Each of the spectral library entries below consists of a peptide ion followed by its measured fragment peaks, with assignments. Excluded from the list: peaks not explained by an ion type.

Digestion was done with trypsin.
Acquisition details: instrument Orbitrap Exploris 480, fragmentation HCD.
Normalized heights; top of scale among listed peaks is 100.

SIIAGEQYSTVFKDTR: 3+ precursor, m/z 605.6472
101.071 6 imm(Q)
120.081 8 imm(F)
157.133 10 int. IA-CO
173.128 100 a2
175.119 6 y1
185.128 11 int. IA
187.071 5 int. GE
201.123 48 b2
258.108 7 int. EQ
276.166 49 y2
314.207 14 b3
315.130 6 int. GEQ
386.166 4 int. AGEQ
391.195 5 y3
519.287 5 y4
558.785 4 y9++
622.816 5 y10++
666.357 13 y5
715.849 28 y12++
751.366 34 y13++
765.430 6 y6
807.909 22 y14++
808.405 35 y14++ 13C
866.471 10 y7
953.507 22 y8
1116.566 16 y9
1244.619 6 y10
Chance of being right: 0.99

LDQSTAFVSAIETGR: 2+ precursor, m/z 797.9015
101.071 32 imm(Q)
175.119 50 y1
201.123 31 a2
229.118 14 b2
357.175 20 b3
462.229 19 y4
646.345 16 y6
733.381 83 y7
832.450 63 y8
979.518 100 y9
1050.558 74 y10
1238.637 39 y12
Chance of being right: 0.90